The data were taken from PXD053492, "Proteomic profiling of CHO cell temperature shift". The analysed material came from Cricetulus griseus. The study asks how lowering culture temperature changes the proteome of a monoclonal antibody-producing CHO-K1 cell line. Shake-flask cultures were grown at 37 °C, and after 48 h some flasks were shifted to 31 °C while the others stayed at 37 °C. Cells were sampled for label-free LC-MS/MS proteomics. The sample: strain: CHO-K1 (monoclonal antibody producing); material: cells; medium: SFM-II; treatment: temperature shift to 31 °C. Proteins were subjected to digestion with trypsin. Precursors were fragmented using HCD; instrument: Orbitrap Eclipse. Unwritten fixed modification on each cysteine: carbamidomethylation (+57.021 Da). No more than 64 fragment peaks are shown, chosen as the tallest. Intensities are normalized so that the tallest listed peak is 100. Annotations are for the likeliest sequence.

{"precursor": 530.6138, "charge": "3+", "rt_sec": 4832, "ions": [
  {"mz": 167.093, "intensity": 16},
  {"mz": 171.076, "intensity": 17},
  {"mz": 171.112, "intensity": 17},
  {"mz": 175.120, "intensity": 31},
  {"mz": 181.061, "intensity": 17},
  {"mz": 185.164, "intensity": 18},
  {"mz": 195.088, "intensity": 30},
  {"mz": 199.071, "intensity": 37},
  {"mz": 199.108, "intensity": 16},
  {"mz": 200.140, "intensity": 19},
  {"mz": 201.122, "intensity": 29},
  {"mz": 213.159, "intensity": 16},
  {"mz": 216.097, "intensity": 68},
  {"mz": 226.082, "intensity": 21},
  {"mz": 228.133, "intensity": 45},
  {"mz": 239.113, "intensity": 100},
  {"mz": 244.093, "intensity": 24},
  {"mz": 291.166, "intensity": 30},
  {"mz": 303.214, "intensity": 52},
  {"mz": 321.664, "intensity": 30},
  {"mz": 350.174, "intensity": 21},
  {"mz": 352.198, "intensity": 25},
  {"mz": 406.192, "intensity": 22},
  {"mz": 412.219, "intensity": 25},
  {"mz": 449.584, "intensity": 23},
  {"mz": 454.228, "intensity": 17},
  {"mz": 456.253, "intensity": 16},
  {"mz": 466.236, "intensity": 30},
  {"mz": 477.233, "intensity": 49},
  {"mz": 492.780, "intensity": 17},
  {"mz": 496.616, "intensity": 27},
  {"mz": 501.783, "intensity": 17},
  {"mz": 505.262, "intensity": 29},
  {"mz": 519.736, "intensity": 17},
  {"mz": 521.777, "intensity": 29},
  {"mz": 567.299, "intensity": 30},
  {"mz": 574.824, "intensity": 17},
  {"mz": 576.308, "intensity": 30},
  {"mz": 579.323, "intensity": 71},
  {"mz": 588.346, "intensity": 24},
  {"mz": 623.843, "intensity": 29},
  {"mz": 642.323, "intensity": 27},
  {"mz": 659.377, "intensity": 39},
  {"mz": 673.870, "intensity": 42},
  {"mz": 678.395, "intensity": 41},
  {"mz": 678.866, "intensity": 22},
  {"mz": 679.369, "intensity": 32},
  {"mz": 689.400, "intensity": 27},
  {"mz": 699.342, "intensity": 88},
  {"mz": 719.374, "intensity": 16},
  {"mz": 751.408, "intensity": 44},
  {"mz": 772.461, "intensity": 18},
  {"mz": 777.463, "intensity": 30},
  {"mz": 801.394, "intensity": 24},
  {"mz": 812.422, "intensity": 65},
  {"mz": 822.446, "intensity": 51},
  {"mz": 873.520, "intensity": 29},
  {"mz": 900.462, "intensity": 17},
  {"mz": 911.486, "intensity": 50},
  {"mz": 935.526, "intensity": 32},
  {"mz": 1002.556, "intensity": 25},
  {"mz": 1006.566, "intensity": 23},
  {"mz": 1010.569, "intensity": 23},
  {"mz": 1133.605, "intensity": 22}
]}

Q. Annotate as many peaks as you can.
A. 199.07 b2-NH3, 200.14 y3-NH3^2+, 216.10 b2, 303.21 y2, 492.78 y8-H2O^2+, 501.78 y8^2+, 567.30 y9^2+, 623.84 y10^2+, 659.38 y5, 678.87 y11-H2O^2+, 679.37 y11-NH3^2+, 772.46 y6, 873.52 y7, 1002.56 y8, 1133.61 y9

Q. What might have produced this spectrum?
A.
1. TNQLMETLENIRK: high